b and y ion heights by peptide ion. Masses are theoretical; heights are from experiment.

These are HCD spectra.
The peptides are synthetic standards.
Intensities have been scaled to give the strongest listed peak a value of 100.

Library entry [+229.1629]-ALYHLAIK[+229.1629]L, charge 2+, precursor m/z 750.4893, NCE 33
301.207;62.0 [b1]
357.710;3.0 [b4++]
414.291;87.0 [b2]
449.771;5.0 [b6++]
462.316;8.0 [y6++]
489.360;62.0 [y2]
543.847;5.0 [y7++]
577.355;89.0 [b3]
600.389;6.0 [y8++]
602.444;42.0 [y3]
673.481;91.0 [y4]
684.942;100.0 [b8++]
714.414;76.0 [b4]
786.565;67.0 [y5]
827.498;46.0 [b5]
898.535;35.0 [b6]
923.624;61.0 [y6]
1011.619;24.0 [b7]
1086.687;36.0 [y7]
1199.771;17.0 [y8]

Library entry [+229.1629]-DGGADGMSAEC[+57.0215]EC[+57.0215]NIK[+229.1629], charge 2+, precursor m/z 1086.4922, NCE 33
345.197;34.0 [b1]
376.276;53.0 [y1]
402.219;5.0 [b2]
459.240;8.0 [b3]
489.360;14.0 [y2]
530.277;11.0 [b4]
603.403;10.0 [y3]
645.304;100.0 [b5]
702.326;11.0 [b6]
763.433;16.0 [y4]
833.366;16.0 [b7]
892.476;7.0 [y5]
920.398;11.0 [b8]
991.435;8.0 [b9]
1052.507;14.0 [y6]
1120.478;11.0 [b10]
1181.549;7.0 [y7]
1252.586;7.0 [y8]
1280.508;3.0 [b11]
1339.618;7.0 [y9]
1409.551;4.0 [b12]
1470.659;2.0 [y10]
1527.680;16.0 [y11]
1642.707;2.0 [y12]
1683.625;3.0 [b14]
1796.709;1.0 [b15]
1827.787;3.0 [y15]

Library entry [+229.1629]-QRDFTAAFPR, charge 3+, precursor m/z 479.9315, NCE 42
120.081;100.0 [imm F]
175.119;53.0 [y1]
210.124;2.0 [y3++]
257.669;11.0 [b2++]
272.172;27.0 [y2]
315.182;27.0 [b3++]
358.229;13.0 [b1]
388.716;3.0 [b4++]
419.240;13.0 [y3]
439.240;15.0 [b5++]
474.759;34.0 [b6++]
490.277;29.0 [y4]
510.277;26.0 [b7++]
561.314;31.0 [y5]
583.811;2.0 [b8++]
632.338;5.0 [b9++]
662.362;16.0 [y6]
809.430;10.0 [y7]
924.457;5.0 [y8]
948.510;5.0 [b6]
1019.547;8.0 [b7]

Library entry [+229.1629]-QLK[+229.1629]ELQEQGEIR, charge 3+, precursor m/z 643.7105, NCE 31
175.119;15.5 [y1]
288.203;44.8 [y2]
358.229;5.2 [b1]
414.789;3.4 [b3++]
471.313;1.7 [b2]
474.267;1.7 [y4]
479.310;17.2 [b4++]
535.852;13.8 [b5++]
599.882;13.8 [b6++]
602.326;6.9 [y5]
664.403;24.1 [b7++]
728.432;10.3 [b8++]
729.909;6.9 [y10++]
731.368;5.2 [y6]
756.943;12.1 [b9++]
786.451;10.3 [y11++]
821.464;100.0 [b10++]
859.427;5.2 [y7]
878.006;13.8 [b11++]
972.511;5.2 [y8]
1101.553;3.4 [y9]

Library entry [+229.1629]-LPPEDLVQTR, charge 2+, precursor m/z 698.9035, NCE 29
175.119;3.0 [y1]
343.254;76.0 [b1]
440.307;2.0 [b2]
479.254;4.0 [y8++]
527.780;41.0 [y9++]
616.378;20.0 [y5]
666.402;3.0 [b4]
731.405;3.0 [y6]
781.429;15.0 [b5]
894.513;2.0 [b6]
957.500;6.0 [y8]
993.582;3.0 [b7]
1054.553;100.0 [y9]
1121.640;2.0 [b8]
1222.688;2.0 [b9]

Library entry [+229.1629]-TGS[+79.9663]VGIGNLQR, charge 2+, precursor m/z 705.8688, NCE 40
175.119;100.0 [y1]
303.178;13.0 [y2]
331.218;36.0 [b1]
388.239;26.0 [b2]
416.262;9.0 [y3]
530.305;7.0 [y4]
587.326;21.0 [y5]
700.410;9.0 [y6]
711.328;6.0 [b5]
757.432;28.0 [y7]
856.500;23.0 [y8]
995.476;3.0 [b8]

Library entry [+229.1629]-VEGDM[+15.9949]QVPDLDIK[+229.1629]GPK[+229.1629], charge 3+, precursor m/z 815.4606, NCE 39
329.239;44.0 [b1]
376.276;17.0 [y1]
444.308;18.0 [y4++]
458.281;36.0 [b2]
473.328;33.0 [y2]
500.850;100.0 [y5++]
515.303;9.0 [b3]
530.350;66.0 [y3]
558.363;15.0 [y6++]
614.905;44.0 [y7++]
630.330;72.0 [b4]
720.945;34.0 [y9++]
770.479;7.0 [y10++]
777.365;8.0 [b5]
887.608;13.0 [y4]
905.424;11.0 [b6]
1000.692;8.0 [y5]
1004.492;5.0 [b7]
1115.719;4.0 [y6]
1216.572;2.0 [b9]
1228.803;2.0 [y7]
1440.883;7.0 [y9]

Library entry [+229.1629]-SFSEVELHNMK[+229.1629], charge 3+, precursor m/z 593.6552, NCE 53
317.202;58.0 [b1]
376.276;41.0 [y1]
379.713;1.0 [y4++]
464.271;39.0 [b2]
507.316;24.0 [y2]
550.310;2.0 [y7++]
551.303;52.0 [b3]
621.359;19.0 [y3]
680.345;100.0 [b4]
758.418;2.0 [y4]
779.414;20.0 [b5]
908.456;13.0 [b6]

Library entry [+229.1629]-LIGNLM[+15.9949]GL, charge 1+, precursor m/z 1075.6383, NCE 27
336.159;7.0 [y3]
343.254;48.0 [b1]
449.243;3.0 [y4]
456.338;100.0 [b2]
513.360;26.0 [b3]
563.286;2.0 [y5]
620.307;3.0 [y6]
627.403;61.0 [b4]
733.391;28.0 [y7]
740.487;99.0 [b5]
887.522;54.0 [b6]
944.544;18.0 [b7]

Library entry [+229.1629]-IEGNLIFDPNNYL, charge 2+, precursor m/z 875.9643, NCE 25
295.165;9.0 [y2]
343.254;4.0 [b1]
472.297;3.0 [b2]
620.304;35.0 [y5]
643.361;8.0 [b4]
735.331;9.0 [y6]
756.445;24.0 [b5]
869.529;59.0 [b6]
882.399;4.0 [y7]
1016.598;57.0 [b7]
1131.625;100.0 [b8]
1342.720;9.0 [b10]
1456.763;5.0 [b11]

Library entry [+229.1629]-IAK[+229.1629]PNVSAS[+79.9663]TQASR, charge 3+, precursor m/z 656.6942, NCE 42
175.119;100.0 [y1]
262.151;15.0 [y2]
333.188;16.0 [y3]
343.254;83.0 [b1]
386.278;83.0 [b3++]
414.291;70.0 [b2]
434.805;5.0 [b4++]
461.247;6.0 [y4]
491.826;78.0 [b5++]
541.360;34.0 [b6++]
562.294;27.0 [y5]
584.876;46.0 [b7++]
620.395;18.0 [b8++]
771.549;9.0 [b3]